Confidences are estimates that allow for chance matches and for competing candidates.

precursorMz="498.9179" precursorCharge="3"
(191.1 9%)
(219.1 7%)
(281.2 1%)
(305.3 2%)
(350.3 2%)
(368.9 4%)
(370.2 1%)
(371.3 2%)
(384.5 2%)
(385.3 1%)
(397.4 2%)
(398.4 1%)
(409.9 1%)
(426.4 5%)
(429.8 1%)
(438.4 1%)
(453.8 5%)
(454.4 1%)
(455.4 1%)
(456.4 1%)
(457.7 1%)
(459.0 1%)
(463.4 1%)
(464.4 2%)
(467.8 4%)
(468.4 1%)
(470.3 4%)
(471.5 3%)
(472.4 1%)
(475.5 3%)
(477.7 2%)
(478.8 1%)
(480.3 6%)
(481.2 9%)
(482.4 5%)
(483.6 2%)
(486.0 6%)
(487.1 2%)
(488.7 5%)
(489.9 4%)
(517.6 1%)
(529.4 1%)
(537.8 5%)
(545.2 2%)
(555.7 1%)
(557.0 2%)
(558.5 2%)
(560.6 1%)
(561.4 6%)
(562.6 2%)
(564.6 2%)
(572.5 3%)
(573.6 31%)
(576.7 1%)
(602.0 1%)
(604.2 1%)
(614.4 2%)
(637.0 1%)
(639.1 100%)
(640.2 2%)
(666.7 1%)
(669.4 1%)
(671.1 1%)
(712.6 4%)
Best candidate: AFMGVKNWPWMK
Conf.: very high, 99%
Elemental formula: C72H103N17O14S2
Theoretical neutral mass: 1493.7312 Da
Precursor mass error: +0.5 ppm
Share of listed intensity explained: 56%
Backbone bonds with an ion: 4 of 11
Measured neutral mass: 1493.732 Da
Peaks accounted for: 191.1 [a2]; 219.1 [b2]; 467.8 [b8²⁺]; 561.4 [y4]; 562.6 [y4 isotope]; 573.6 [y9²⁺]; 639.1 [y10²⁺]; 712.6 [y11²⁺]

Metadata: Sample organism: Mus musculus. Experimental condition: strain: C57BL/6J; material: soleus muscle; treatment: hindlimb unloading. The digesting enzyme was trypsin. Which instrument? LTQ Orbitrap Elite. Low-resolution MS/MS; allow 0.5 m/z on fragment masses.